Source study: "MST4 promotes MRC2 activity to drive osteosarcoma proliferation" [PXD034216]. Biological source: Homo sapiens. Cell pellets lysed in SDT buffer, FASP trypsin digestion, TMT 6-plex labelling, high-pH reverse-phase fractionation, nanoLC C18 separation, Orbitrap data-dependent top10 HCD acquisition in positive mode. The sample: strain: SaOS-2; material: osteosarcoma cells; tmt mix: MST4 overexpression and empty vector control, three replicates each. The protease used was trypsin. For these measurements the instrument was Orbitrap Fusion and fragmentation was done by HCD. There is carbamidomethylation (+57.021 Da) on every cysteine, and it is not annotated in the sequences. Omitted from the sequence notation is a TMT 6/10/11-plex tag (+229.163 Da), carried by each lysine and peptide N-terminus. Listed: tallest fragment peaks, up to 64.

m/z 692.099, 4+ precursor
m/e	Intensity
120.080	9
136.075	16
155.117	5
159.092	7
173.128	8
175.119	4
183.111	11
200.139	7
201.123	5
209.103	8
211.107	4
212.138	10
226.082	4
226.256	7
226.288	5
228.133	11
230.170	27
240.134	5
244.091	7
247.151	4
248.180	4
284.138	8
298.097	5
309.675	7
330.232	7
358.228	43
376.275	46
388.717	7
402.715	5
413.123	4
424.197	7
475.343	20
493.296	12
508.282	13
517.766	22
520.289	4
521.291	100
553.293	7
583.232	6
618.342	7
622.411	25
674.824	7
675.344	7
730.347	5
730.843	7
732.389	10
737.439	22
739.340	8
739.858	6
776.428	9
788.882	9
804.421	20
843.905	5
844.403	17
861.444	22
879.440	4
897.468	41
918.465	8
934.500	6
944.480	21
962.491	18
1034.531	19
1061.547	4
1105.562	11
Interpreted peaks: 376.275 y1; 475.343 y2; 622.411 y3; 737.439 y4; 897.468 y5; 1034.531 y6; 517.766 y6²⁺; 1105.562 y7; 674.824 y9²⁺; 788.882 y11²⁺; 358.228 b1; 521.291 b2; 618.342 b3; 804.421 b4; 861.444 b5; 962.491 b6; 730.347 y10-H2O²⁺; 843.905 y12-H2O²⁺; 944.480 b6-H2O; 330.232 a1; 493.296 a2; 776.428 a4; 934.500 a6; 173.128 internal-TV-CO; 183.111 internal-TV-H2O; 200.139 internal-VQ-CO; 201.123 internal-TV; 209.103 internal-AH; 226.082 internal-EN-H2O; 228.133 internal-VQ; 244.091 internal-EN; 284.138 internal-PW; 298.097 internal-HC; 413.123 internal-HCD; 120.080 immonium F; 136.075 immonium Y; 159.092 immonium W; 230.170 tag ion; 730.843 y10-H2O²⁺ isotope
Top candidate: QYPWGTVQVENEAHCDFVK
Confidence: 0.99
Mods: only the fixed ones
Elemental formula: C119[13C]8H187N29[15N]2O36S
Monoisotopic mass: 2764.3685 Da
Matched intensity: 80%
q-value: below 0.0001
Species: Homo sapiens
Precursor neutral mass: 2764.367 Da
Stretches of unproven order: V7-Q8, V9-E10, N11-E12